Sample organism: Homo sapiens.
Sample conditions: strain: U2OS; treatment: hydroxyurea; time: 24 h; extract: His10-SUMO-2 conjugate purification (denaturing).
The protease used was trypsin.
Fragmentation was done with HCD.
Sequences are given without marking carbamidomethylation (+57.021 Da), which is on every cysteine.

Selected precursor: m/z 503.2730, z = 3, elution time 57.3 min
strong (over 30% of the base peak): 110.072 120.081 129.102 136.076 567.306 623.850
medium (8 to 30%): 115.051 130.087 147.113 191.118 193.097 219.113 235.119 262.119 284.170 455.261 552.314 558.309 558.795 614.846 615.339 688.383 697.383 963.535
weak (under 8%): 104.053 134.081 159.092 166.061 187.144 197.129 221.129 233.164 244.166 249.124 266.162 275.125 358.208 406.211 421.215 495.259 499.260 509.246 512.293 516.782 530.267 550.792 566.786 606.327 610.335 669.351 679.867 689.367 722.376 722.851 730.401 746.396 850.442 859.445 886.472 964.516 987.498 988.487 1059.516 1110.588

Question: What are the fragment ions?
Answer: 120.081 immonium F, 110.072 immonium H, 567.306 y9++, 136.076 immonium Y, 623.850 y10++, 129.102 y1-H2O, 697.383 y11++, 615.339 y10-NH3++, 147.113 y1, 262.119 b2, 558.795 y9-NH3++, 115.051 b1, 130.087 y1-NH3, 558.309 y9-H2O++, 614.846 y10-H2O++, 284.170 y2, 688.383 y11-H2O++, 1110.588 b9, 516.782 y8++, 266.162 y2-H2O, 499.260 y4

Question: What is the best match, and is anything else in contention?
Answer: (carb)-AFITYRTLTNHK - 99%

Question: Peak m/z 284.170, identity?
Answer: You are looking at y2 at m/z 284.170, which corresponds to the last 2 residues (HK), charge 1+.

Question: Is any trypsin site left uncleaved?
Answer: The sequence shows 1: after R6.